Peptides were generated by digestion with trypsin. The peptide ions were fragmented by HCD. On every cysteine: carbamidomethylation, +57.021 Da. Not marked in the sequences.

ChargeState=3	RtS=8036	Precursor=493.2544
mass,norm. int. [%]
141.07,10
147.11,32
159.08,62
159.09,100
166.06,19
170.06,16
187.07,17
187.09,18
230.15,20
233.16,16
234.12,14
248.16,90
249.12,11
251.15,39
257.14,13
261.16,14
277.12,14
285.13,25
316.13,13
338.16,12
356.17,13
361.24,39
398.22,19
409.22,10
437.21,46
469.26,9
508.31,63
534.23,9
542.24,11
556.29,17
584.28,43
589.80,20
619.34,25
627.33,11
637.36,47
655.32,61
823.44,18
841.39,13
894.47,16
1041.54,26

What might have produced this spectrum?
1) DAIHFAWEFLTK | 99%

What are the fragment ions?
147.11 y1, 248.16 y2, 361.24 y3, 508.31 y4, 637.36 y5, 823.44 y6, 894.47 y7, 1041.54 y8, 589.80 y9^2, 187.07 b2, 437.21 b4, 584.28 b5, 655.32 b6, 841.39 b7, 230.15 y2-18, 619.34 y5-18, 159.08 a2, 409.22 a4, 556.29 a5, 627.33 a6, 233.16 int. FL-28, 249.12 int. EF-28, 251.15 int. IH, 257.14 int. HF-28, 261.16 int. FL, 277.12 int. EF, 285.13 int. HF, 316.13 int. WE, 356.17 int. HFA, 398.22 int. IHF, 469.26 int. AIHF, 534.23 int. FAWE, 159.09 W immonium

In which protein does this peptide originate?
Alanine--tRNA ligase (alaS, P61698, Bdellovibrio bacteriovorus), residues 104 to 115.